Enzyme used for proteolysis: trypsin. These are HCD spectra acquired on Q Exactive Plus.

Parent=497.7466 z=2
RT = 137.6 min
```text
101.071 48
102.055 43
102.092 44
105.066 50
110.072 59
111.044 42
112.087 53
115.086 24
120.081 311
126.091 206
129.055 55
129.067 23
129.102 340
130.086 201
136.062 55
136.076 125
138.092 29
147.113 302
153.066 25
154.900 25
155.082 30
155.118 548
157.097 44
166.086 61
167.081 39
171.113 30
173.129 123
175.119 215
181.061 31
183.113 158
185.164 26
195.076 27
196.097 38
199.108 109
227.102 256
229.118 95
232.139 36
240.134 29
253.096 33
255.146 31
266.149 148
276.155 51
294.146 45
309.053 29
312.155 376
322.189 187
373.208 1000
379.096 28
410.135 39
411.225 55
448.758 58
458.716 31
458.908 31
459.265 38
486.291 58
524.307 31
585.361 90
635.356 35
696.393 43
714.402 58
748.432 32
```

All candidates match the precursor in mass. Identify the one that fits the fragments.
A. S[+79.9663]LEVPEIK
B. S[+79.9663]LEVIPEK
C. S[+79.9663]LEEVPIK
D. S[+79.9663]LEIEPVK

B, which is S[+79.9663]LEVIPEK. The b and y ion matches total 5 for A, 7 for B, 4 for C and 4 for D.

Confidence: confident
Labelled peaks: 102.055 is immonium E | 129.102 is y1-H2O | 130.086 is y1-NH3 | 147.113 is y1 | 183.113 is b2-H3PO4 | 253.096 is a2 | 276.155 is y2 | 312.155 is b3-H3PO4 | 373.208 is y3 | 410.135 is b3 | 411.225 is b4-H3PO4 | 448.758 is precursor-H3PO4++ | 486.291 is y4 | 524.307 is b5-H3PO4 | 585.361 is y5 | 696.393 is y6-H2O | 714.402 is y6